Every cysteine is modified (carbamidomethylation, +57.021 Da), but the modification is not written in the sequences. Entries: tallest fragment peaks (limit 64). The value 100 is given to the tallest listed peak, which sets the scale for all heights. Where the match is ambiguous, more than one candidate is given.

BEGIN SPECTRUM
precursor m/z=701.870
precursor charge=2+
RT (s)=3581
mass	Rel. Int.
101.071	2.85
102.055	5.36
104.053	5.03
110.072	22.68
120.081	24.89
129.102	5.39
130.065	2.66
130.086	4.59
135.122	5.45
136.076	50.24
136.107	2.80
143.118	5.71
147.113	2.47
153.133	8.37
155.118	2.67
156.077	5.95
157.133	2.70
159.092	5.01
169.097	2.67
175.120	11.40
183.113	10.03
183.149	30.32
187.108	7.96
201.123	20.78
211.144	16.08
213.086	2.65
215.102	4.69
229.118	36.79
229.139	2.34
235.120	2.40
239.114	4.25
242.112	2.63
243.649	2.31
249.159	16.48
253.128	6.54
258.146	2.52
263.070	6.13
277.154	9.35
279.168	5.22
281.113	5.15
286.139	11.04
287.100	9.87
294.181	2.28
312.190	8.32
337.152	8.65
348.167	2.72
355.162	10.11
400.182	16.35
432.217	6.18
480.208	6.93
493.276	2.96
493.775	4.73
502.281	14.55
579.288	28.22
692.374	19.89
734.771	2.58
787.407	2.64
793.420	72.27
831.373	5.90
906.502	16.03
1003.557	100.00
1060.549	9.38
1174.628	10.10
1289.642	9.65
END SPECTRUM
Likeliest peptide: IN[Deamidated]GNPITIFQER
ID confidence: 0.99
Also possible: none
Matched intensity: 64%
Protein match: Glyceraldehyde-3-phosphate dehydrogenase (GAPDH, P04406)
Protein's organism: Homo sapiens
Precursor neutral mass: 1401.725 Da
Order taken from the database: Q10-E11
Identified fragments: 101.07 is immonium Q | 102.06 is immonium E | 120.08 is immonium F | 175.12 is y1 | 183.15 is internal PI-CO | 201.12 is a2 | 211.14 is internal PI | 229.12 is b2 | 258.15 is a3 | 286.14 is b3 | 287.10 is internal N[Deamidated]GN | 294.18 is internal PIT-H2O | 312.19 is internal PIT | 400.18 is b4 | 432.22 is y3 | 480.21 is b5-NH3 | 493.28 is y8-H2O^2 | 502.28 is y8^2 | 579.29 is y4 | 692.37 is y5 | 793.42 is y6 | 906.50 is y7 | 1003.56 is y8 | 1174.63 is y10 | 1289.64 is y11

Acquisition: Taxonomy: Homo sapiens. Which fragmentation method? HCD.